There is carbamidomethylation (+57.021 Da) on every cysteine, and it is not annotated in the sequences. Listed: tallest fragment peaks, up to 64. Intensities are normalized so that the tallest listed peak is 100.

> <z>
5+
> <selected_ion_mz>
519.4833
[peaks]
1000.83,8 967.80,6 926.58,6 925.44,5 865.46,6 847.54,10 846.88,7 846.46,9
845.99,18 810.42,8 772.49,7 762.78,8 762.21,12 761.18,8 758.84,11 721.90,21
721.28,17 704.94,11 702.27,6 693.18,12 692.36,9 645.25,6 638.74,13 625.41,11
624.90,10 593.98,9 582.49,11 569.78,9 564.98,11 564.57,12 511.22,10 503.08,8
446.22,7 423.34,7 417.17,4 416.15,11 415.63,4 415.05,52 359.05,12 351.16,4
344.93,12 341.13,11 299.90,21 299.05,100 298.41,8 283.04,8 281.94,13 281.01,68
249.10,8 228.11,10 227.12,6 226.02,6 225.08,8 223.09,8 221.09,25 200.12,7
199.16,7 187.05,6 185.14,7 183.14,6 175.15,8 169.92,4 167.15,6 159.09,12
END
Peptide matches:
1. YGVINLDKPANPSSHEVVAWIKR | secure, 99%
Mods: none | Explained intensity: 21% | Order not shown by the fragments: Y1-G2, V3-L6, D7-K8, P9-A10, P12-V17, V18-K22
Identified fragments:
159.09 → immonium W
175.15 → y1
221.09 → b2
415.05 → b4-H2O
564.57 → y15+++
704.94 → y12++
762.21 → y13++
772.49 → y6
845.99 → y15++
967.80 → y17++
1000.83 → y8 or b9

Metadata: The sample was sourced from Arabidopsis thaliana. Two-week-old seedlings expressing TTL3-GFP or free GFP; anti-GFP microbead immunoprecipitation, SDC elution, reduction/alkylation, SP3 digestion, C18 stage-tip desalting; 50 cm PepMap C18 nanoLC on Orbitrap Fusion with CID and HCD ion-trap MS/MS. Conditions of this sample: material: seedlings (2-week-old); extract: anti-GFP immunoprecipitate. Digestion of the proteins employed trypsin. Data acquired on Orbitrap Fusion. Fragment masses are of low resolution, good to about 0.5 m/z.